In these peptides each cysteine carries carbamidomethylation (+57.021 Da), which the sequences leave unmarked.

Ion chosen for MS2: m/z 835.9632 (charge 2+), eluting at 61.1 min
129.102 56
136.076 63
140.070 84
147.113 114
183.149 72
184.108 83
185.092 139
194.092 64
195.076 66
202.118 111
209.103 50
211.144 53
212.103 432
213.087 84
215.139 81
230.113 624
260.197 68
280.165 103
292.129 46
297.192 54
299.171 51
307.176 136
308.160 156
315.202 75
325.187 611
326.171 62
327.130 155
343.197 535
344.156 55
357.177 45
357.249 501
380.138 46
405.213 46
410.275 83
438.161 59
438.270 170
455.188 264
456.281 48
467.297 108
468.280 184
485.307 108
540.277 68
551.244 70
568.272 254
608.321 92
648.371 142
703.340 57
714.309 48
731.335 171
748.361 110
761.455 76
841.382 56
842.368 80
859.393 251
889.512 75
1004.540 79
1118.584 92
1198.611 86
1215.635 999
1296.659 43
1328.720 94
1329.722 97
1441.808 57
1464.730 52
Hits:
- QTLLPNDQLYQPLK (very high)
Mods: none; Elemental formula: C76H123N19O23; Calculated mass: 1669.9039 Da; Bonds covered: 12 of 13; Source protein: T-cell surface glycoprotein CD3 gamma chain (CD3G, P09693); Stretches of unproven order: Q1-T2
Peak assignments: 147.113 [y1]; 260.197 [y2]; 357.249 [y3]; 485.307 [y4]; 648.371 [y5]; 761.455 [y6]; 889.512 [y7]; 1004.540 [y8]; 1118.584 [y9]; 1215.635 [y10]; 608.321 [y10^2]; 1328.720 [y11]; 1441.808 [y12]; 230.113 [b2]; 343.197 [b3]; 456.281 [b4]; 129.102 [y1-H2O]; 467.297 [y4-H2O]; 468.280 [y4-NH3]; 1198.611 [y10-NH3]; 212.103 [b2-H2O]; 213.087 [b2-NH3]; 325.187 [b3-H2O]; 326.171 [b3-NH3]; 438.270 [b4-H2O]; 1296.659 [b11-H2O]; 202.118 [a2]; 315.202 [a3]; 183.149 [internal LP-CO]; 211.144 [internal LP]; 215.139 [internal TL]; 292.129 [internal YQ]; 327.130 [internal PND]; 357.177 [internal DQL]; 405.213 [internal QLY]; 455.188 [internal PNDQ]; 568.272 [internal PNDQL]; 731.335 [internal PNDQLY]; 136.076 [immonium Y]; 1329.722 [y11 iso1]

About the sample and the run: Sample from Homo sapiens. Recorded for this sample: clinical group: histologically normal; time: adult; material: CD8+ T cells; extract: basic reversed-phase peptide fractionation; method: basic reversed-phase fractionation, LTQ Orbitrap Elite; fraction: 15. Digestion protease: trypsin. MS/MS fragmentation: HCD.